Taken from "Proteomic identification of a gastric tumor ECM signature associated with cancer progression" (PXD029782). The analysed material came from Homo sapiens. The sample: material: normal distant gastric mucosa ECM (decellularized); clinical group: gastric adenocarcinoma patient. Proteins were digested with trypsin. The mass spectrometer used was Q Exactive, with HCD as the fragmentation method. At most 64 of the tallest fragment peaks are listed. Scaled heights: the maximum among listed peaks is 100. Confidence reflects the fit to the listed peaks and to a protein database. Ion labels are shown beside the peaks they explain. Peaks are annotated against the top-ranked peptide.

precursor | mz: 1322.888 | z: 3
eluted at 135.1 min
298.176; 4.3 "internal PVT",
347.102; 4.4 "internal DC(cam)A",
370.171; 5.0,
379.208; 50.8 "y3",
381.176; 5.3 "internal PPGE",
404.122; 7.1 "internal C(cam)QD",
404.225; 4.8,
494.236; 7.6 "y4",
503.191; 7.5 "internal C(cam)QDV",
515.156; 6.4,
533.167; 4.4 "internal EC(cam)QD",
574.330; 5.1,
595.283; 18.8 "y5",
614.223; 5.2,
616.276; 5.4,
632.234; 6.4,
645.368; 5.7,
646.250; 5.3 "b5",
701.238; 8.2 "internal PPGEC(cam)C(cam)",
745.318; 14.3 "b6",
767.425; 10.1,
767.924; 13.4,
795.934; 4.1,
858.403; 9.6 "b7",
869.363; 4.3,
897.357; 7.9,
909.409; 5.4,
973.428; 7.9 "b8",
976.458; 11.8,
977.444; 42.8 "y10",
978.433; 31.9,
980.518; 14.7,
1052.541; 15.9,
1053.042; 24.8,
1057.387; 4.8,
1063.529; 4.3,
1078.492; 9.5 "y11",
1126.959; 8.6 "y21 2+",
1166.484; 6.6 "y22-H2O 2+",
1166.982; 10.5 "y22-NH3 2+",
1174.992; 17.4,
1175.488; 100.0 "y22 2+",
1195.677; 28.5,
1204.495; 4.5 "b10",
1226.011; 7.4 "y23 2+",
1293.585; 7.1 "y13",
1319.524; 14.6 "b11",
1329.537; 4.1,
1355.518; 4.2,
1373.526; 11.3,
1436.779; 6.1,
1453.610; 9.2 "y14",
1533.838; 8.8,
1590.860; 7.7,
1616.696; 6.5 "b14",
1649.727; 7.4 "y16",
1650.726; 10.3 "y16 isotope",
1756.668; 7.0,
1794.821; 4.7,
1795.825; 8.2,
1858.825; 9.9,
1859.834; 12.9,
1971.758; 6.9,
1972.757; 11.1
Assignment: IEC(cam)QDVLDC(cam)ADPVTPPGEC(cam)C(cam)PVC(cam)SQTPGGGNTN(deam)FGR isolated at M+1 (confidence 0.90)
Formula: C160H249N47O61S5
Calculated mass: 3964.6431 Da
Matched intensity: 54%
Taxon: Homo sapiens
Neutral mass: 3965.642 Da (M+1 peak)